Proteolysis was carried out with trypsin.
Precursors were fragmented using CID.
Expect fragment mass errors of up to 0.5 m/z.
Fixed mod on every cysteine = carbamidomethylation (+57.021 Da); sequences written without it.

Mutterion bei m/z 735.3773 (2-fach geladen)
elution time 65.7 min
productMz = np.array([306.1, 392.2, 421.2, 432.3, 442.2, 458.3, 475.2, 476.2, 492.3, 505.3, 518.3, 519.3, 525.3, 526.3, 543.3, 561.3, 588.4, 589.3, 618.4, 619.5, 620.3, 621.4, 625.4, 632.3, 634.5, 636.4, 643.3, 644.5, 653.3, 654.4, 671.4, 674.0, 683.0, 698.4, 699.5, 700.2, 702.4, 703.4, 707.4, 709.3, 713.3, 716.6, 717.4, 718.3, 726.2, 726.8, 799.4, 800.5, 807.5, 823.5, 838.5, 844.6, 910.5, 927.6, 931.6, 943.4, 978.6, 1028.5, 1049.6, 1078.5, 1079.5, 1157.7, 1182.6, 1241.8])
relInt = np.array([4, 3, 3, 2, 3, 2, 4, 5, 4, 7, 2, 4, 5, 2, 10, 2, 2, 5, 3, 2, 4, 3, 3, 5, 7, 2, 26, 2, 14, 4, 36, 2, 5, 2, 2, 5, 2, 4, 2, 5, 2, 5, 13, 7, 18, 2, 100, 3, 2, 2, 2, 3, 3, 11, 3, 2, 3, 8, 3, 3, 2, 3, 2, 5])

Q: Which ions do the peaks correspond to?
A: y2 = 306.1; y3 = 421.2; b4 = 442.2; y4-NH3 = 475.2; y4 = 492.3; b5-H2O = 525.3; b5 = 543.3; y11^2 or a6 = 643.3; b6-H2O = 653.3; b6 = 671.4; y6 = 702.4; parent-H2O^2 = 726.2; y7 = 799.4; y7+i = 800.5; y8-NH3 = 910.5; y8 = 927.6; b9 = 978.6; y9 = 1028.5; b10 = 1049.6; y10 = 1157.7

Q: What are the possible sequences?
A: ALQETQPPLADMR
Assignment confidence: 99%
Other candidates: none

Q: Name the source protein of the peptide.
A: Cytochrome c biogenesis protein ResB (resB, P35161), residues 25 to 37.

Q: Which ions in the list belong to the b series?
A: b4, b5, b6, b9 and b10.

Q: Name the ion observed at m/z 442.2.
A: Ion b4 is the peak at m/z 442.2: the first 4 residues (ALQE), charge 1+.

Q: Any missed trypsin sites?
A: Count: 0.